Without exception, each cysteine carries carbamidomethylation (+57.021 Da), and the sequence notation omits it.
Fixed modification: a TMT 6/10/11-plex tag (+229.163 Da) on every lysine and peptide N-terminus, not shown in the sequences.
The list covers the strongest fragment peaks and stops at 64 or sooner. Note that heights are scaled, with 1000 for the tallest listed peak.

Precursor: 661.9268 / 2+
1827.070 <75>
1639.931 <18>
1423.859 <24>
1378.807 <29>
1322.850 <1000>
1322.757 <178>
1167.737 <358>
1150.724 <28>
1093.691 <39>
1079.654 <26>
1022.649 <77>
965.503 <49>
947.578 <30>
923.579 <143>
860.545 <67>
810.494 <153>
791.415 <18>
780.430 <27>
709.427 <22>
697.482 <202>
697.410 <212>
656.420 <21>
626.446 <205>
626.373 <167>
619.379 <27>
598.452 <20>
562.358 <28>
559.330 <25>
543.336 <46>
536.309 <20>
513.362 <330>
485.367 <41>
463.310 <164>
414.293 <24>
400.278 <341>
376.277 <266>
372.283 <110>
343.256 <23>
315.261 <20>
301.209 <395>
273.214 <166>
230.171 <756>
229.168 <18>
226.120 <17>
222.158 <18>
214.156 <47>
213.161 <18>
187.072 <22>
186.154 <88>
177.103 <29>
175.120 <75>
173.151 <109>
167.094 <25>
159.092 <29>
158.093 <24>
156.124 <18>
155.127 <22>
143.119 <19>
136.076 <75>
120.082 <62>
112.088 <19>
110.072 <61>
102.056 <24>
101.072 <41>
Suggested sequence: AVLLAYSK
Assignment confidence: 0.99
PTMs: only the fixed ones | Chemical formula: C57[13C]8H109N11[15N]2O15 | Calculated mass: 1321.8375 Da | Precursor error: +1.2 ppm | Bond coverage: 7 of 7 | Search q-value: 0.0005 | Protein: NAD-glutamate dehydrogenase (gudB, Q0KBX7) | Order not fixed by the main ion series: none
Peak labels: 1322.850 precursor, 230.171 whole tag, 301.209 b1, 400.278 b2, 513.362 b3, 376.277 y1, 697.410 y4, 626.446 b4, 697.482 b5, 626.373 y3, 273.214 a1, 463.310 y2, 810.494 y5, 923.579 y6, 372.283 a2, 1022.649 y7, 136.076 imm. Y, 860.545 b6, 485.367 a3, 947.578 b7, 598.452 a4, 213.161 int. VL

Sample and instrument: The biological material was derived from Cupriavidus necator H16. Experimental condition: strain: H16; material: cells. Enzyme: trypsin. Instrument used: Q Exactive. Where isotope peaks gave a fragment's charge, it was converted to its singly charged m/z.